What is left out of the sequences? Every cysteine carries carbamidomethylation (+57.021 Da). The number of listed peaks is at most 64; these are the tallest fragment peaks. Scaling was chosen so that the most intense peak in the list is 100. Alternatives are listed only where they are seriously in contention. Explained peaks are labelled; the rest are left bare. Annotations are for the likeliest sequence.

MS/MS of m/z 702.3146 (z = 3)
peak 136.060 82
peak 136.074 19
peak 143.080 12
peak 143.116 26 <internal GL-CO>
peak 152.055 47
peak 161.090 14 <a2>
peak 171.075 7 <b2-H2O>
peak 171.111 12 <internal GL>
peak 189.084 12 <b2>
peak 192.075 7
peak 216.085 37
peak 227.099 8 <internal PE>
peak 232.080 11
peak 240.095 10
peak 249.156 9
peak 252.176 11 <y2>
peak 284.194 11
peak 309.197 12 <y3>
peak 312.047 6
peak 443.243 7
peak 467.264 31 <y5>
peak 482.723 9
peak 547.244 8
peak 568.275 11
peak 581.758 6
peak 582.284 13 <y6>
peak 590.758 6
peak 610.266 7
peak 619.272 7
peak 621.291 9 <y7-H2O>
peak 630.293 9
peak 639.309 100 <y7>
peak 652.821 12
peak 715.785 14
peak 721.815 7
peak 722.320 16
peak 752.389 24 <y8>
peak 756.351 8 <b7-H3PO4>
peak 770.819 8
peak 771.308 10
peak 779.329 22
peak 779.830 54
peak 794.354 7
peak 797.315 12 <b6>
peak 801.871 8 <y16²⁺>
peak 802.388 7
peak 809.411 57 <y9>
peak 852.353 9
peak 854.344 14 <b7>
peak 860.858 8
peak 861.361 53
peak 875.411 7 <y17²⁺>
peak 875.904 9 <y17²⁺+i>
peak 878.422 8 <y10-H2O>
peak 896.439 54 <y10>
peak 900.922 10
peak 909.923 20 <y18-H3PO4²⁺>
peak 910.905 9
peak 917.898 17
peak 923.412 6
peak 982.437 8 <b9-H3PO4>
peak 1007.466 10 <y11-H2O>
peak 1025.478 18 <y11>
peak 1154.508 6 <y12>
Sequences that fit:
  STS[+79.9663]FR[+10.0083]QGPEESGLGDGTGPK[+8.0142] (prob. 0.95)
PTMs: phosphorylation on S3, a heavy SILAC label on R5 and a heavy SILAC label on K20 | Monoisotopic mass: 2103.9229 Da | Bond coverage: 15 of 19 | Protein's organism: Homo sapiens | Observed mass: 2103.922 Da | Order not fixed by the main ion series: S1-T2, R5-Q6, G16-T17, P19-K20

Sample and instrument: This sample is of Homo sapiens origin. What were the spectra measured on? Orbitrap Fusion.